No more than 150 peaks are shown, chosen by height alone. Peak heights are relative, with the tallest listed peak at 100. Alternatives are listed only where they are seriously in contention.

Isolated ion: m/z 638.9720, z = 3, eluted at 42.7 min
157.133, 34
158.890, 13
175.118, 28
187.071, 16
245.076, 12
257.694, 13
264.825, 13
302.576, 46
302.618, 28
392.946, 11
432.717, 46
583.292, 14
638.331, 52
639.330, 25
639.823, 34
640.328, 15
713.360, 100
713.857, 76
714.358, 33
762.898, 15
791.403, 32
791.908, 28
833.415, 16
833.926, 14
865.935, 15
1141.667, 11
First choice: GEM[+15.9949]GVFLVSDGSERPYR
Confidence in the match: high, 90%
PTMs: oxidation on M3 | Calculated mass: 1913.8942 Da | Intensity explained: 52% | Bonds covered: 7 of 16 | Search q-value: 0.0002 | Protein: NADH-quinone oxidoreductase subunit D domain-containing protein (ASPBRDRAFT_116210, A0A1L9UXA8) | Position in protein: 418-434 | Neutral mass: 1913.894 Da | Order not shown by the fragments: G1-E2, F6-L7, V8-D10, G11-Y16
Labelled peaks: 175.118 (y1) | 187.071 (b2) | 432.717 (y7^2) | 583.292 (y10^2) | 713.360 (y12^2) | 713.857 (y12^2 isotope) | 714.358 (y12^2 2nd isotope) | 762.898 (y13^2) | 791.403 (y14^2) | 791.908 (y14^2 isotope)

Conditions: Biological source: Aspergillus brasiliensis CBS 101740. Conditions of this sample: strain: CBS 101740; material: conidia; treatment: untreated control; dose: 0 J/cm2. Digestion protease: trypsin. Recorded on Q Exactive HF.